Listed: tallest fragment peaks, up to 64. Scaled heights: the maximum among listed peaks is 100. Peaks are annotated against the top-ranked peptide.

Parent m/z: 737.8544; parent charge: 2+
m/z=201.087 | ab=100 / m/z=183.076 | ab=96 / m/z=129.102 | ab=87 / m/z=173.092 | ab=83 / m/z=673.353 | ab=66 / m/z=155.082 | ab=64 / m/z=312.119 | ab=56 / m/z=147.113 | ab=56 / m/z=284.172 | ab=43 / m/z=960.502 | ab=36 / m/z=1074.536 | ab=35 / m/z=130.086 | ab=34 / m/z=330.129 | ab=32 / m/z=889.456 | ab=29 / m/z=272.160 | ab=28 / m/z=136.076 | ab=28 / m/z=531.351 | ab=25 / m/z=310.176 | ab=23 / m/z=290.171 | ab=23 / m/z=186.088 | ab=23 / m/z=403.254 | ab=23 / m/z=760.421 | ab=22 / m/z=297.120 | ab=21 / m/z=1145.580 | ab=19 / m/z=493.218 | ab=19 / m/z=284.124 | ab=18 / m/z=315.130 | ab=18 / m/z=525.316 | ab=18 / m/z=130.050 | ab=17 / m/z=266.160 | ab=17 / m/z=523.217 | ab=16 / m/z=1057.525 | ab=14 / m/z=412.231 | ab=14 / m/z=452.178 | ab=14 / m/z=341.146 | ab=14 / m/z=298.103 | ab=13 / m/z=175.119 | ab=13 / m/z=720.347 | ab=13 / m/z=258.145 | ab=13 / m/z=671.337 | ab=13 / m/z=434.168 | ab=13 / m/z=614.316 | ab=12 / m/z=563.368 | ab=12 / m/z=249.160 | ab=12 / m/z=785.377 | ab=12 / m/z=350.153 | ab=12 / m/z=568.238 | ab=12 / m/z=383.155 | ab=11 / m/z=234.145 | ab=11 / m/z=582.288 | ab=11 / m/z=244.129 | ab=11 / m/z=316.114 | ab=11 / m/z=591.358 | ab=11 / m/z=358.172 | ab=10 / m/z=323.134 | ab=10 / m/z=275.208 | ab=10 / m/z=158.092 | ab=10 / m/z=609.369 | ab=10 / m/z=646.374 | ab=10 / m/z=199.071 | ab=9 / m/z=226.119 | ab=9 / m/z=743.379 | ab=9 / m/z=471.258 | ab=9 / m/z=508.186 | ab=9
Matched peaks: 147.113 = y1 +K, 290.171 = y2 +E(+14.02), 403.254 = y3 +L, 531.351 = y4 +K, 646.374 = y5 +D, 760.421 = y6 +N, 889.456 = y7 +E, 960.502 = y8 +A, 1074.536 = y9 +N, 1145.580 = y10 +A, 201.087 = b2 +EA, 330.129 = b3 +E, 129.102 = y1-H2O, 130.086 = y1-NH3, 272.160 = y2-H2O, 1057.525 = y9-NH3, 183.076 = b2-H2O, 312.119 = b3-H2O, 383.155 = b4-H2O, 568.238 = b6-H2O, 173.092 = a2, 158.092 = int AN-CO, 186.088 = int AN, 244.129 = int DK, 297.120 = int EAN-H2O, 315.130 = int EAN, 358.172 = int NDK, 471.258 = int NDKL
Call: EAEANAENDKLE(+14.02)K
ID confidence: 0.90
Molecular formula: C60H99N17O26
Precursor error: -0.3 ppm
Intensity explained: 60%
Cleavages seen: 11 of 12
Organism: Treponema denticola
Neutral mass: 1473.694 Da
Residues the ladder does not order: E1-A2

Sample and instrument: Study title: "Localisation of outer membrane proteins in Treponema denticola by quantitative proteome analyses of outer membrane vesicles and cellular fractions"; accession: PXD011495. The sample derives from Treponema denticola ATCC 35405. Sample conditions: strain: ATCC 35405. The protein sample was treated with trypsin for digestion. Instrument = Q Exactive.